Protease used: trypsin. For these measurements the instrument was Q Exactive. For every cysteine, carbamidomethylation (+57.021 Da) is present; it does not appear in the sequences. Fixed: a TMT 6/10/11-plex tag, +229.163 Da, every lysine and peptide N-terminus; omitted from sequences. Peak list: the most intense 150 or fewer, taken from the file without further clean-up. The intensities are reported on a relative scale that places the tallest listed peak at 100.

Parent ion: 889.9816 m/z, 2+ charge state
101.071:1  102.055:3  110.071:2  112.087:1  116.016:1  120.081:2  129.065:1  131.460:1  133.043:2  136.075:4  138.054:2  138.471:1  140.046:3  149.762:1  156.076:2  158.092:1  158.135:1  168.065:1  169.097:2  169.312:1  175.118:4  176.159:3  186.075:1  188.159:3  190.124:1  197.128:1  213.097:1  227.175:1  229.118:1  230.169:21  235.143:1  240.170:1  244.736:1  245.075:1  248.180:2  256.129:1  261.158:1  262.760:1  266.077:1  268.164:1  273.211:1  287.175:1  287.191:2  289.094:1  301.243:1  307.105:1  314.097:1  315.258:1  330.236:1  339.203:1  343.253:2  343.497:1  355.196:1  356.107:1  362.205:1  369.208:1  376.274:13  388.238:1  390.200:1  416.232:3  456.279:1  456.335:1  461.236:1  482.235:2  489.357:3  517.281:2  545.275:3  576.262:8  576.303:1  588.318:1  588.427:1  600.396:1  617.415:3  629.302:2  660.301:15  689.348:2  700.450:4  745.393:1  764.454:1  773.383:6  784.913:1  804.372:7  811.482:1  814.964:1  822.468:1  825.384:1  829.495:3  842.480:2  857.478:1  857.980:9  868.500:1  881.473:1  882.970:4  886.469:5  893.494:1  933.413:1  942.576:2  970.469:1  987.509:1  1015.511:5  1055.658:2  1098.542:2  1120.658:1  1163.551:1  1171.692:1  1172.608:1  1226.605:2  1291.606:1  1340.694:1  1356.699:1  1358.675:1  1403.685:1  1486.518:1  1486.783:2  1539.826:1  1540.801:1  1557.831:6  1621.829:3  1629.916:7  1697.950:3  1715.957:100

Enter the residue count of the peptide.
A total of 11 residues.

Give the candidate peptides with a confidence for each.
GEEDLLEM(ox)QIK
Match confidence: 99%
Also possible: none close

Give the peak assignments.
imm(Q) at 101.071, imm(E) at 102.055, whole tag at 230.169, b(1) at 287.191, y(1) at 376.274, a(2) at 388.238, b(2) at 416.232, y(2) at 489.357, a(3) at 517.281, b(3) at 545.275, y(3) at 617.415, b(4) at 660.301, y(4)-CH4SO at 700.450, a(5) at 745.393, y(4) at 764.454, b(5) at 773.383, y(5)-CH4SO at 829.495, parent-CH4SO++ at 857.980, parent-NH3++ at 881.473, b(6) at 886.469, y(5) at 893.494, y(6)-CH4SO at 942.576, a(7) at 987.509, b(7) at 1015.511, y(7)-CH4SO at 1055.658, b(8)-CH4SO at 1098.542, b(9)-CH4SO at 1226.605, b(10) at 1403.685

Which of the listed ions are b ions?
b1, b2, b3, b4, b5, b6, b7 and b10.

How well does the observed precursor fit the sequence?
Theoretical m/z = 889.9841, thus error = -2.9 ppm.